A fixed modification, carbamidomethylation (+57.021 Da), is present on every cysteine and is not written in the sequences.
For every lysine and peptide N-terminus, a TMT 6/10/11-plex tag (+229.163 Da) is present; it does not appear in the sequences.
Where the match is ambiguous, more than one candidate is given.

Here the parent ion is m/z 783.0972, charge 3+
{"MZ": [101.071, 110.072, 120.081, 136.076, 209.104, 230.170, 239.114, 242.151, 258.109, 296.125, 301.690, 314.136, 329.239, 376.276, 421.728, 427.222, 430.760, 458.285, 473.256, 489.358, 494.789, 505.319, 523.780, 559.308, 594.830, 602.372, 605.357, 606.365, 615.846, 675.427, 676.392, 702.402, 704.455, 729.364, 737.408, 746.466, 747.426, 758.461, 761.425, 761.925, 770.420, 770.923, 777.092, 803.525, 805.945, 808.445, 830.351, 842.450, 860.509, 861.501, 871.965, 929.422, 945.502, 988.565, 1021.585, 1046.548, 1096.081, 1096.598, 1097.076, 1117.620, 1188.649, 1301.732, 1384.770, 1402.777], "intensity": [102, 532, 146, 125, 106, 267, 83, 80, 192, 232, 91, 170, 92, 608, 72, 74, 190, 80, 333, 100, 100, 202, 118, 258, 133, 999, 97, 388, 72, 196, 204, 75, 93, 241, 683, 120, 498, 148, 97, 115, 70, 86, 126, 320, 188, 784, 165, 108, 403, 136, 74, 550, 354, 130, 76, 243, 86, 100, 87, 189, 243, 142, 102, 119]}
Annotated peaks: 376.276 y1 | 505.319 y2 | 606.365 y3 | 737.408 y4 | 808.445 y5 | 945.502 y6 | 473.256 y6(2+) | 1046.548 y7 | 523.780 y7(2+) | 615.846 y9(2+) | 871.965 y14(2+) | 329.239 b1 | 458.285 b2 | 605.357 b3 | 676.392 b4 | 747.426 b5 | 860.509 b6 | 988.565 b7 | 1117.620 b8 | 1188.649 b9 | 1301.732 b10 | 1402.777 b11 | 770.420 b12(2+) | 805.945 b13(2+) | 1384.770 b11-H2O | 761.425 b12-H2O(2+) | 777.092 precursor-H2O(3+) | 209.104 int HA | 239.114 int TH | 242.151 int LQ | 258.109 int QE | 101.071 imm(Q) | 110.072 imm(H) | 120.081 imm(F) | 230.170 whole tag | 761.925 b12-H2O(2+) M+1 | 770.923 b12(2+) M+1
Possible identities: {"VEFAALQEALTHAMTEK": 0.99}
Mods: only the fixed ones
Formula: C99[13C]8H173N23[15N]2O31S
Calculated monoisotopic mass: 2346.2659 Da
Matched intensity: 62%
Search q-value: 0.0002
Probably co-isolated: DPDTAIDDAQVELDAQALFQAGELK, charge 4, m/z 783.66; its peaks: 489.358 y2 | 675.427 y4 | 729.364 b5 | 746.466 y5 | 842.450 b6 | 1021.585 y7

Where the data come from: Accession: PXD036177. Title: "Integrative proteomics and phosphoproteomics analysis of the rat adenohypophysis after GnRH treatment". The sample derives from Rattus norvegicus. Sample conditions: material: adenohypophysis; multiplexed conditions: negative control and GnRH (gonadorelin) treated. The proteins underwent trypsin digestion. Instrument and fragmentation method: Q Exactive HF, HCD.